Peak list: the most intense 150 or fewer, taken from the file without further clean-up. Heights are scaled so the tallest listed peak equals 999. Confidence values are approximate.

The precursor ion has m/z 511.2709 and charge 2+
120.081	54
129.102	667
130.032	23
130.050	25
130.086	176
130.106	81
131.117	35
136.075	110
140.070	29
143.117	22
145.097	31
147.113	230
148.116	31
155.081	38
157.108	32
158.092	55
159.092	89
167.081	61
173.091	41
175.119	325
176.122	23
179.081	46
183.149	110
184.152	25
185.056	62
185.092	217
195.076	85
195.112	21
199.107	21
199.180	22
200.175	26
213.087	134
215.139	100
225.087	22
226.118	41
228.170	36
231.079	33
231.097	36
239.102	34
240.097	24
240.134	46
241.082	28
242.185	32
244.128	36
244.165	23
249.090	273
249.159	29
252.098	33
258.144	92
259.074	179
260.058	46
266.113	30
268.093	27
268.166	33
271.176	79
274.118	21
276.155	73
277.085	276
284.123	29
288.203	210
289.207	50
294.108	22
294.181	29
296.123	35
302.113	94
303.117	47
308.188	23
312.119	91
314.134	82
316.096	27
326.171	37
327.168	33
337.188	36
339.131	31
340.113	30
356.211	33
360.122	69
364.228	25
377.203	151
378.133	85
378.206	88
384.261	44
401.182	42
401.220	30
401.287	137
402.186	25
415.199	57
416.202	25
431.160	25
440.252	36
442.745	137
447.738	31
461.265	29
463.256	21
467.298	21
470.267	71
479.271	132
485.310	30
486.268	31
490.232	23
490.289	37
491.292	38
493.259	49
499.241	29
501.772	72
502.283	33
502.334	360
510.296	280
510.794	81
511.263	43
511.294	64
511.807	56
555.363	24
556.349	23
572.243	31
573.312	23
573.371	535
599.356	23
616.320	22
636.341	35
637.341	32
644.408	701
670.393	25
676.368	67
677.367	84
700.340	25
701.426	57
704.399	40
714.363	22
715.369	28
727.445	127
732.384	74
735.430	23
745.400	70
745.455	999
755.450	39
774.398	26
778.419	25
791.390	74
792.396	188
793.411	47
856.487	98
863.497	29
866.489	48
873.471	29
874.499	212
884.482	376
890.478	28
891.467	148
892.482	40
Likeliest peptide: M[Oxidation]ETAATLLR
Confidence: 99%
Elemental formula: C42H76N12O15S; Intensity explained: 45%; Bonds covered: 8 of 8; Source protein: Superkiller complex protein 2 (SKIC2, Q15477); Protein positions: 1226-1234; Protein's organism: Homo sapiens; Measured neutral mass: 1020.527 Da; Order taken from the database: none
Fragment ions: 145.097 TA-CO internal, 155.081 TA-H2O internal, 157.108 y1-H2O, 158.092 y1-NH3, 173.091 TA internal, 175.119 y1, 176.122 y1 isotope, 213.087 b2-CH4SO, 215.139 TL internal, 226.118 TAA-H2O internal, 231.097 ET internal, 244.128 TAA internal, 249.090 a2, 259.074 b2-H2O, 271.176 y2-NH3, 277.085 b2, 288.203 y2, 289.207 y2 isotope, 314.134 b3-CH4SO, 360.122 b3-H2O, 364.228 y7-H2O++, 378.133 b3, 384.261 y3-NH3, 401.287 y3, 431.160 b4-H2O, 479.271 parent-CH4SO++, 485.310 y4-NH3, 502.334 y4, 555.363 y5-H2O, 556.349 y5-NH3, 573.371 y5, 644.408 y6, 727.445 y7-H2O, 745.455 y7, 856.487 y8-H2O, 874.499 y8

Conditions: Species: Homo sapiens. Experimental condition: clinical group: histologically normal; time: fetal; material: gut; extract: basic reversed-phase peptide fractionation; method: basic reversed-phase fractionation, LTQ Orbitrap Elite; fraction: 08. Proteins were proteolysed with trypsin. Fragmentation technique: HCD.